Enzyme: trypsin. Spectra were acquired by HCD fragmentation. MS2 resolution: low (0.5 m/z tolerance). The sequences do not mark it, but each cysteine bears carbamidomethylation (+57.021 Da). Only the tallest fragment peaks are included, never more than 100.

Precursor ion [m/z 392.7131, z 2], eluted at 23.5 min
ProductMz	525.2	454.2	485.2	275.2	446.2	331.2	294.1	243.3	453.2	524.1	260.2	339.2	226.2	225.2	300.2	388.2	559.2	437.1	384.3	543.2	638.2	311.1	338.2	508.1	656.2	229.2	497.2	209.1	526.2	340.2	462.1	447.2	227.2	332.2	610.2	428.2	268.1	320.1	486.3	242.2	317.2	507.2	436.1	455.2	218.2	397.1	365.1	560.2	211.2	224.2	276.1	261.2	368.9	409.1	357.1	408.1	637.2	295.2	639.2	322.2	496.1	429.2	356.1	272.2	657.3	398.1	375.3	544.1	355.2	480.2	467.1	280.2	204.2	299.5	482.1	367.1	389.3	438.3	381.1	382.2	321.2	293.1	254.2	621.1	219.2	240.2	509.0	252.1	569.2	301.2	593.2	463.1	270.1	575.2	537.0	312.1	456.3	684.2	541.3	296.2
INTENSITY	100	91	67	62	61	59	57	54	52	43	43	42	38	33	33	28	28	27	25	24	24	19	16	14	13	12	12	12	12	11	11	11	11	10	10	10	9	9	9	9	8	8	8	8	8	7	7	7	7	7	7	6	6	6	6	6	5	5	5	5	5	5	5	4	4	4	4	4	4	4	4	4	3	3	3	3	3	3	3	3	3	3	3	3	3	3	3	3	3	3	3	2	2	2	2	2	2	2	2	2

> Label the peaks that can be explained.
260.2 -> y2; 331.2 -> y3; 446.2 -> y4; 559.2 -> y5; 226.2 -> b2; 339.2 -> b3; 454.2 -> b4; 525.2 -> b5; 638.2 -> b6; 242.2 -> y2-H2O; 428.2 -> y4-H2O; 541.3 -> y5-H2O; 209.1 -> b2-NH3; 322.2 -> b3-NH3; 436.1 -> b4-H2O; 437.1 -> b4-NH3; 507.2 -> b5-H2O; 311.1 -> a3; 497.2 -> a5; 438.3 -> b4-NH3 13C; 447.2 -> y4 13C; 455.2 -> b4 13C; 526.2 -> b5 13C; 560.2 -> y5 13C; 639.2 -> b6 13C

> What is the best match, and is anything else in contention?
[Gln->pyro-Glu]-QNLDALK (almost certain)

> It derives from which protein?
High-affinity zinc uptake system protein ZnuA (znuA, O34966), residues 306 to 312.

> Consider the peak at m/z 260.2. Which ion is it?
The ion at m/z 260.2 is y2, corresponding to the last 2 residues (LK), charge 1+.